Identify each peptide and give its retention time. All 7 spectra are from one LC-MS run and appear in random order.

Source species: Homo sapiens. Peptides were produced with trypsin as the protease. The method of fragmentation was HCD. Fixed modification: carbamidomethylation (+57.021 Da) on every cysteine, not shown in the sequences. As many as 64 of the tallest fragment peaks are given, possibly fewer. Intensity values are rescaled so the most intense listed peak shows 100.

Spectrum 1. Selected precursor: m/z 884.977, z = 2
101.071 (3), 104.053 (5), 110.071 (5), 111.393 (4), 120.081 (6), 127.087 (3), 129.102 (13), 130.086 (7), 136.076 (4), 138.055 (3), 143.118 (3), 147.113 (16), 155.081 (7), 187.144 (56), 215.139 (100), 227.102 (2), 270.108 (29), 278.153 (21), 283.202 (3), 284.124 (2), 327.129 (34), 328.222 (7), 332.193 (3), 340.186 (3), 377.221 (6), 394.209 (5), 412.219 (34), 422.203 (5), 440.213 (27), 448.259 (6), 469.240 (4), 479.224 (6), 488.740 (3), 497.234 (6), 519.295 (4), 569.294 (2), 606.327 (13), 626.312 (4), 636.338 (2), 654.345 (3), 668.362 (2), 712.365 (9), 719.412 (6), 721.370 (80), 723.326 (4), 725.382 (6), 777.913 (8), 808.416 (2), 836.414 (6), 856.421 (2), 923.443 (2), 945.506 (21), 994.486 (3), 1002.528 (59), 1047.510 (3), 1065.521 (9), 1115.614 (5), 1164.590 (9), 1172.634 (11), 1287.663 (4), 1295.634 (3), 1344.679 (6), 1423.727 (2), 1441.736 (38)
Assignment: TLIPGDGIGPEISAAVMK - 0.99
Interpreted peaks: y1 = 147.113, y2 = 278.153, y3 = 377.221, y4 = 448.259, y5 = 519.295, y6 = 606.327, y7 = 719.412, y9 = 945.506, y10 = 1002.528, y11 = 1115.614, y12 = 1172.634, y13 = 1287.663, y14 = 1344.679, y15 = 1441.736, y15^2 = 721.370, y16^2 = 777.913, b2 = 215.139, b3 = 328.222, b7 = 654.345, y1-H2O = 129.102, y1-NH3 = 130.086, y15-H2O = 1423.727, y15-H2O^2 = 712.365, b7-H2O = 636.338, a2 = 187.144, PG-CO internal = 127.087, PG internal = 155.081, PE internal = 227.102, PGD internal = 270.108, GPE internal = 284.124, PGDG internal = 327.129, PEI internal = 340.186, PGDGI internal = 440.213, PGDGIG internal = 497.234, PEISAA internal = 569.294, imm. M = 104.053
Recorded at 147.0 min

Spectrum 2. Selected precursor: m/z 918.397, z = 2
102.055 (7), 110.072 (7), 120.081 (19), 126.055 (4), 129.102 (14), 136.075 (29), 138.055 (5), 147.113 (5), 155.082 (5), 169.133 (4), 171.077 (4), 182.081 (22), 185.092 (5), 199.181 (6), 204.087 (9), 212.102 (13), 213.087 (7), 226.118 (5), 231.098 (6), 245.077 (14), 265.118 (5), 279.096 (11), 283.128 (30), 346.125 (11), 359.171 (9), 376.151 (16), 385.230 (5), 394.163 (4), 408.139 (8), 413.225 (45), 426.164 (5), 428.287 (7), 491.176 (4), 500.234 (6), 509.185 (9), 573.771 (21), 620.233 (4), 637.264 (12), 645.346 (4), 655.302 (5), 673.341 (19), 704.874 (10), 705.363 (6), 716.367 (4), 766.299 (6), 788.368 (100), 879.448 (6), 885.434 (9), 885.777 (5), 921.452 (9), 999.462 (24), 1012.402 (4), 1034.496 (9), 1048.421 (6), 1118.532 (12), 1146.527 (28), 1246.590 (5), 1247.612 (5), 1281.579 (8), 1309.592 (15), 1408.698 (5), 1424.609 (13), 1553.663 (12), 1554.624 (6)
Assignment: GRAQPYDPNFYDETY - 0.99
Interpreted peaks: y1 = 182.081, y2 = 283.128, y8 = 1048.421, b4 = 413.225, b6 = 673.341, b7 = 788.368, b9 = 999.462, b9^2 = 500.234, b10 = 1146.527, b10^2 = 573.771, b11 = 1309.592, b11^2 = 655.302, b12 = 1424.609, b13 = 1553.663, y2-H2O = 265.118, y3-H2O = 394.163, y4-H2O = 509.185, a4 = 385.230, a6 = 645.346, a10 = 1118.532, DP-CO internal = 185.092, PN internal = 212.102, DP internal = 213.087, QP internal = 226.118, ET internal = 231.098, DE internal = 245.077, YD internal = 279.096, DET internal = 346.125, PNF internal = 359.171, PYD internal = 376.151, YDE internal = 408.139, FYD internal = 426.164, PNFYD internal = 637.264, PNFYDE internal = 766.299, imm. E = 102.055, imm. F = 120.081, imm. Y = 136.075
Recorded at 115.5 min

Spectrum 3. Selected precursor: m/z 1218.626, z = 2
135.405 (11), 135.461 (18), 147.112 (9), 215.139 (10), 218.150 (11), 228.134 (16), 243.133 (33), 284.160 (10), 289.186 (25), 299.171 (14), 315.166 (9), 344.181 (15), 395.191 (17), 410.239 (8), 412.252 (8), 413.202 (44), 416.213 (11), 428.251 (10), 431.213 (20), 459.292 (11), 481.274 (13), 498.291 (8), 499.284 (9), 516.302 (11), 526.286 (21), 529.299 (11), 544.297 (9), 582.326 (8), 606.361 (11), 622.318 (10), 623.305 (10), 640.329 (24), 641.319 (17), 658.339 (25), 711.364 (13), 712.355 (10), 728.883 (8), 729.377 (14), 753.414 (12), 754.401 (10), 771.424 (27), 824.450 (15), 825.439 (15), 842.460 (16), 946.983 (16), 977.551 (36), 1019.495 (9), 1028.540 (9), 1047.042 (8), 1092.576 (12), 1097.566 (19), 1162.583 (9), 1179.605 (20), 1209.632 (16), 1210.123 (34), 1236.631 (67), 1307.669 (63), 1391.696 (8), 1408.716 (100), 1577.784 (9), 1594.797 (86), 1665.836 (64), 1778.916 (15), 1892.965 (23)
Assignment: IETSINLAWTAGSN[+0.9840]NTRFGIAAK - 0.98
Interpreted peaks: y1 = 147.112, y2 = 218.150, y3 = 289.186, y5 = 459.292, y6 = 606.361, y9 = 977.551, y10 = 1092.576, y11 = 1179.605, y12 = 1236.631, y13 = 1307.669, y14 = 1408.716, y15 = 1594.797, y16 = 1665.836, y17 = 1778.916, y18 = 1892.965, y18^2 = 946.983, y20^2 = 1047.042, y21^2 = 1097.566, b2 = 243.133, b3 = 344.181, b4 = 431.213, b5 = 544.297, b6 = 658.339, b7 = 771.424, b8 = 842.460, b9 = 1028.540, y11-NH3 = 1162.583, y14-NH3 = 1391.696, b4-H2O = 413.202, b5-H2O = 526.286, b6-H2O = 640.329, b6-NH3 = 641.319, b7-H2O = 753.414, b7-NH3 = 754.401, b8-H2O = 824.450, b8-NH3 = 825.439, a2 = 215.139, a5 = 516.302, precursor-H2O^2 = 1209.632, precursor-NH3^2 = 1210.123, IN internal = 228.134, NLA internal = 299.171, SIN internal = 315.166, INLA internal = 412.252, TSIN internal = 416.213, SINL internal = 428.251
Recorded at 143.5 min

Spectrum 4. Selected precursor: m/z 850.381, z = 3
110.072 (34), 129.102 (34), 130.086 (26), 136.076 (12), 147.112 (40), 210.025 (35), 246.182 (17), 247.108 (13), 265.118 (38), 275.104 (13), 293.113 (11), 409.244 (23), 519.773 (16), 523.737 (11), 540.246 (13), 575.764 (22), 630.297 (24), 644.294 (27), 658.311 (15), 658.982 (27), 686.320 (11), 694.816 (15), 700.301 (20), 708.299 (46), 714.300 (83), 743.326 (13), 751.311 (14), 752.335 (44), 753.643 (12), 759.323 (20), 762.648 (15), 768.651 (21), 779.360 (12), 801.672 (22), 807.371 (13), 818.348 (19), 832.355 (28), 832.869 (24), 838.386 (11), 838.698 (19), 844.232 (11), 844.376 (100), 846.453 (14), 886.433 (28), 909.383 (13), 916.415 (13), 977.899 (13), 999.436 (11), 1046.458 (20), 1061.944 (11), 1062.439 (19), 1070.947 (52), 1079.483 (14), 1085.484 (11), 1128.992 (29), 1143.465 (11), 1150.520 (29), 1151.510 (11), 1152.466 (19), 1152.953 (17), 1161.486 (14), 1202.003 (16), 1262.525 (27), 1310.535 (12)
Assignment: EYSTAARHYAHTDCPGHADYVK - 0.99
Interpreted peaks: y1 = 147.112, y2 = 246.182, y3 = 409.244, y8 = 886.433, y9 = 1046.458, y9^2 = 523.737, y10 = 1161.486, y11 = 1262.525, y12^2 = 700.301, y17^2 = 999.436, y19^2 = 1085.484, y20^2 = 1128.992, b2 = 293.113, b7 = 779.360, b8 = 916.415, b9 = 1079.483, b9^2 = 540.246, b10 = 1150.520, b10^2 = 575.764, b11^2 = 644.294, b12^2 = 694.816, b13^2 = 752.335, b14^2 = 832.355, b16^2 = 909.383, b17^2 = 977.899, b19^2 = 1070.947, b20^2 = 1152.466, b21^2 = 1202.003, y1-H2O = 129.102, y1-NH3 = 130.086, b2-H2O = 275.104, b12-NH3^2 = 686.320, b13-H2O^2 = 743.326, b19-H2O^2 = 1061.944, b19-NH3^2 = 1062.439, b20-H2O^2 = 1143.465, a2 = 265.118, precursor-H2O^3 = 844.376, imm. H = 110.072, imm. Y = 136.076
Recorded at 44.2 min

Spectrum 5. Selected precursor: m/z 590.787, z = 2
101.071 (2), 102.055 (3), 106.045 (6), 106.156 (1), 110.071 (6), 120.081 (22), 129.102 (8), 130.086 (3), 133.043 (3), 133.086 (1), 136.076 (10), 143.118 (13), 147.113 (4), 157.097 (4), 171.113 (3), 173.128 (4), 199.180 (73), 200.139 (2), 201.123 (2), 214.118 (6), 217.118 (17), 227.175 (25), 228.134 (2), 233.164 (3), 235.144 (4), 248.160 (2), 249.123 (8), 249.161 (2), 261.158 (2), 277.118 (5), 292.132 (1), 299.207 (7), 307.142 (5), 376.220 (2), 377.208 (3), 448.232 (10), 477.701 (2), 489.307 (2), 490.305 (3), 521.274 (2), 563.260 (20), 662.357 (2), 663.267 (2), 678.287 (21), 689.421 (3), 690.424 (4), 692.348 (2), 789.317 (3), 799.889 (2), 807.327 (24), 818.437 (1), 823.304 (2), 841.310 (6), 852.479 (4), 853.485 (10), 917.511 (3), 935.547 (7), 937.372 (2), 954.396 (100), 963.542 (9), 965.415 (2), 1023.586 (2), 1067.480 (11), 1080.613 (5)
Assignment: IIFEDDRCL - 0.99
Interpreted peaks: y2 = 292.132, y3 = 448.232, y4 = 563.260, y5 = 678.287, y6 = 807.327, y7 = 954.396, y7^2 = 477.701, y8 = 1067.480, b2 = 227.175, y6-H2O = 789.317, y7-NH3 = 937.372, a2 = 199.180, IF-CO internal = 233.164, FE-CO internal = 249.123, IF internal = 261.158, FE internal = 277.118, imm. E = 102.055, imm. F = 120.081, imm. C(cam) = 133.043
Recorded at 114.0 min

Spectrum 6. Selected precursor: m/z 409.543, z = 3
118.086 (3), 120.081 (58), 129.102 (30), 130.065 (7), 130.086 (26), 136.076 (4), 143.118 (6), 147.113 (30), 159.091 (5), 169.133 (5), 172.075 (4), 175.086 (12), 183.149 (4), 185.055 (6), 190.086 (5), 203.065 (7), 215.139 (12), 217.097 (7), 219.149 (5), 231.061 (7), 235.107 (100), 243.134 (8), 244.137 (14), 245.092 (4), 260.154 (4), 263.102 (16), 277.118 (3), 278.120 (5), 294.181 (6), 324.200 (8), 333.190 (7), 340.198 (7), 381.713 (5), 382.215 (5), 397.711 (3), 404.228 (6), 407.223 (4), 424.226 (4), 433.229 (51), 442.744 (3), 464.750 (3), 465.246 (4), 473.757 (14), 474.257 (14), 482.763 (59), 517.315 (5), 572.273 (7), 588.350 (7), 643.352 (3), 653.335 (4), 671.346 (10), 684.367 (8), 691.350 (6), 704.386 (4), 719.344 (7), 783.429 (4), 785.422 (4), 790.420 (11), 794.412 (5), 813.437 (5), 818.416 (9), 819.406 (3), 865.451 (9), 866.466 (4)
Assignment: DFVADRAGTFK - 0.99
Interpreted peaks: y1 = 147.113, y2 = 294.181, y6^2 = 340.198, y7 = 794.412, y7^2 = 397.711, y8 = 865.451, y8^2 = 433.229, y9^2 = 482.763, b2 = 263.102, y1-H2O = 129.102, y1-NH3 = 130.086, y8-H2O^2 = 424.226, y9-H2O^2 = 473.757, b2-H2O = 245.092, a2 = 235.107, imm. F = 120.081, y9-H2O^2 13C = 474.257
Recorded at 68.8 min

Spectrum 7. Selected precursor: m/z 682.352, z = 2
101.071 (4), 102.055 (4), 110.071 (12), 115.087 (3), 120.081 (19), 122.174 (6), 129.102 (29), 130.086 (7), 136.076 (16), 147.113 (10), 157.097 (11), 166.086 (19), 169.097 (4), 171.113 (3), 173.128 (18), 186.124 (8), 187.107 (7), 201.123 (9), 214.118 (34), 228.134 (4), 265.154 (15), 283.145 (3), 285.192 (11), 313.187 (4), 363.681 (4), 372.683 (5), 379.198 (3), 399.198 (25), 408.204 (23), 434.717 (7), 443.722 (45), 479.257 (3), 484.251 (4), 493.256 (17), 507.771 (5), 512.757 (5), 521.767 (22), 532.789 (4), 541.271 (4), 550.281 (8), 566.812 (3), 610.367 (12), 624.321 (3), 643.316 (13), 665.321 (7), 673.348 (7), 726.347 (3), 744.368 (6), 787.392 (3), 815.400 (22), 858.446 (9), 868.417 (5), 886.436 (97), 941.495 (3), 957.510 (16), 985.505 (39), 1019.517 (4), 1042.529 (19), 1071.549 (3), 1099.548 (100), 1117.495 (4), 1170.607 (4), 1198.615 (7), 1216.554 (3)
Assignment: RGTGGVDTAAVGGVF - 0.99
Interpreted peaks: y1 = 166.086, y2 = 265.154, y4 = 379.198, b7 = 643.316, b8 = 744.368, b8^2 = 372.683, b9 = 815.400, b9^2 = 408.204, b10 = 886.436, b10^2 = 443.722, b11 = 985.505, b11^2 = 493.256, b12 = 1042.529, b12^2 = 521.767, b13 = 1099.548, b13^2 = 550.281, b14 = 1198.615, b8-H2O = 726.347, b8-H2O^2 = 363.681, b9-H2O^2 = 399.198, b10-H2O^2 = 434.717, b11-H2O^2 = 484.251, b12-H2O^2 = 512.757, b13-H2O^2 = 541.271, a10 = 858.446, a11 = 957.510, a13 = 1071.549, precursor-H2O^2 = 673.348, GV-CO internal = 129.102, GV internal = 157.097, AV internal = 171.113, GGV internal = 214.118, AVG internal = 228.134, VGGV internal = 313.187, imm. F = 120.081
Recorded at 109.2 min